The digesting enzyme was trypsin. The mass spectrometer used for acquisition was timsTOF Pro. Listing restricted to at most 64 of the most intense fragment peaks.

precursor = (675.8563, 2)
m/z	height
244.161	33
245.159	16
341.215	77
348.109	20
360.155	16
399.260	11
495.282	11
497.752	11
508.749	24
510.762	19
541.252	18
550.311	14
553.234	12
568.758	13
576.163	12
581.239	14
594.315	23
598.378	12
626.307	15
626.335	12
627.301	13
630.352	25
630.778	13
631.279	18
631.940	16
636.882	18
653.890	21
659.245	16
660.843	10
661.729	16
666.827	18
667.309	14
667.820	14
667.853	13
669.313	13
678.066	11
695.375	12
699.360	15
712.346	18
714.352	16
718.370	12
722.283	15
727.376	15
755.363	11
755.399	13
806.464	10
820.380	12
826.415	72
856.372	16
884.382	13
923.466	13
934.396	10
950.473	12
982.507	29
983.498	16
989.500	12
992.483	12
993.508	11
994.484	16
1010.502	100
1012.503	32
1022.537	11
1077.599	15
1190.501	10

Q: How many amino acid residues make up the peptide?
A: Residues: 12.

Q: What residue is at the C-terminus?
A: Residue: lysine (K).

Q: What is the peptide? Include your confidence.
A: LC(+57.02)DRPLAPSPPK
Probability correct: 99%

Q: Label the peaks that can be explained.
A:
m/z 244.161: y2+
m/z 341.215: y3+
m/z 806.464: y8+
m/z 1077.599: y10+
m/z 826.415: b7+
m/z 923.466: b8+
m/z 1010.502: b9+
m/z 992.483: b9-H2O+
m/z 982.507: a9+

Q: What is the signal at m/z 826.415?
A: m/z 826.415 is assigned as b7+, that is, the first 7 residues (LCDRPLA), charge 1+.